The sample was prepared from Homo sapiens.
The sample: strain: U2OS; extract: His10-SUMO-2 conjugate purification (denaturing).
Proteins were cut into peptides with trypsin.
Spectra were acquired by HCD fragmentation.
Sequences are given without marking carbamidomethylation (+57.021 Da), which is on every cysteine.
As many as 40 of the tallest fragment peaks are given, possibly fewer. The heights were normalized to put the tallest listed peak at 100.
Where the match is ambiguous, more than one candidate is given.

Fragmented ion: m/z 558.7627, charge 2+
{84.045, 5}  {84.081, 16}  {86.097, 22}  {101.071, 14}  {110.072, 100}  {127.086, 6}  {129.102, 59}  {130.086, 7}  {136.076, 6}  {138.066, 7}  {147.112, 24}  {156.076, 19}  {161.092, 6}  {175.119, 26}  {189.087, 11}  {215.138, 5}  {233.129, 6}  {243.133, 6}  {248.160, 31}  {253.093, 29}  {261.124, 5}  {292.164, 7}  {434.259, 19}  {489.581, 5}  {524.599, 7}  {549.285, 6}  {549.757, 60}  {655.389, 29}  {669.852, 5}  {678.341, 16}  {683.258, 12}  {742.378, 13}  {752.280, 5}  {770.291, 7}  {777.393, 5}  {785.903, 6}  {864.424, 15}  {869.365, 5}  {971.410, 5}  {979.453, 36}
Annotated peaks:
- 147.112: y1 +K
- 248.160: y2 +T
- 434.259: y4 +SV
- 549.285: y5 +D
- 777.393: y7 +VE
- 864.424: y8 +S
- 979.453: y9 +N(deam)
- 253.093: b2 +HN(deam)
- 683.258: b6
- 770.291: b7 +S
- 869.365: b8 +V
- 129.102: y1-H2O
- 130.086: y1-NH3
- 752.280: b7-H2O
- 549.757: precursor-H2O²⁺
- 84.045: imm. E-H2O
- 84.081: imm. K-NH3
- 110.072: imm. H
Candidates, best first: {"HN(deam)SVEDSVTK": "almost certain, 99%"}
Mods: deamidation on N2
Monoisotopic mass: 1115.5095 Da
Organism: Homo sapiens
Precursor neutral mass: 1115.511 Da
Order not shown by the fragments: V4-E5